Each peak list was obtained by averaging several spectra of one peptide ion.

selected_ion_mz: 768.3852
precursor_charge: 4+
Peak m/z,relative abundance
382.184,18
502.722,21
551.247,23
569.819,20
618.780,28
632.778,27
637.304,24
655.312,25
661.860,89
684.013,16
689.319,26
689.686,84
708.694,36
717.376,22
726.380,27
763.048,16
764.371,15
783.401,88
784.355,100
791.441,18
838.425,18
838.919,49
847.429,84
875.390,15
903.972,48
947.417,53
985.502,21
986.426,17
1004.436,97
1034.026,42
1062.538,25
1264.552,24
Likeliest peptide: MHLTATEYGPYLQNEPSPLHTTTIVEK
How sure: high, 99%
Alternative assignments: n/a
Elemental formula: C137H212N34O44S | Monoisotopic mass: 3069.5117 Da | Residues whose order the peaks leave open: M1-L3, T4-T6, P16-S17, P18-H20, T21-K27
Peak assignments: b3 = 382.18; b9^2 = 502.72; b10^2 = 551.25; y10^2 = 569.82; b11^2 = 632.78; b6-H2O = 637.30; b6 = 655.31; y12^2 = 661.86; b12^2 = 689.32; y18^3 = 689.69; y19^3 = 708.69; y13-H2O^2 = 717.38; y13^2 = 726.38; y20^3 = 763.05; y14^2 = 783.40; b7 = 784.36; y7 = 791.44; y15-H2O^2 = 838.43; y15-NH3^2 = 838.92; y15^2 = 847.43; y16^2 = 903.97; b8 = 947.42; y17^2 = 985.50; b9-H2O = 986.43; b9 = 1004.44; y18^2 = 1034.03; y19^2 = 1062.54; b11 = 1264.55

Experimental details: The origin of the sample is Zea mays. Dissociation method: CID.